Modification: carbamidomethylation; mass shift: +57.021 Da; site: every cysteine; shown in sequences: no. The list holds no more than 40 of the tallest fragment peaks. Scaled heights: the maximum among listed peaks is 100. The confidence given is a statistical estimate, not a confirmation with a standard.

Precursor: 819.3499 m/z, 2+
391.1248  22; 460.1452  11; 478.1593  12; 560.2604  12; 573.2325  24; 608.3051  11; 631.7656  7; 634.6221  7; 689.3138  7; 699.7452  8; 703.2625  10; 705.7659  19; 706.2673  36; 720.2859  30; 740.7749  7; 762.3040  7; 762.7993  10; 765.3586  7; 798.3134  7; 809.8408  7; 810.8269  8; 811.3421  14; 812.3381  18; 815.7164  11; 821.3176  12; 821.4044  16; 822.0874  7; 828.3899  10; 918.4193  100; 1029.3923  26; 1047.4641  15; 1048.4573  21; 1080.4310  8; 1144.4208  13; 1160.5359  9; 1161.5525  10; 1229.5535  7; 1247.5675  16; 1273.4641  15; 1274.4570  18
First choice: M[Oxidation]NESLEPSSSPGSN[Deamidated]GK
Match confidence: moderate, 80%
Competing matches: n/a
Measured neutral mass: 1636.685 Da
What each peak is: 391.1248 b3 | 460.1452 b4-H2O | 478.1593 b4 | 560.2604 y6 | 573.2325 b5-H2O | 703.2625 b6-NH3 | 720.2859 b6 | 810.8269 parent-NH3++ | 918.4193 y10 | 1047.4641 y11 | 1160.5359 y12 | 1229.5535 y13-H2O | 1247.5675 y13

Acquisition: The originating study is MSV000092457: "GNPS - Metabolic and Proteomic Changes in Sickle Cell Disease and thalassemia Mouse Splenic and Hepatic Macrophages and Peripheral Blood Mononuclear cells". The sample was prepared from Mus musculus. Recorded for this sample: material: spleen macrophages; health: beta-thalassemia; genotype: Hbbth3/+ (heterozygous beta1/beta2 globin deletion). The proteins had been digested by trypsin. Note that the instrument was timsTOF Pro 2.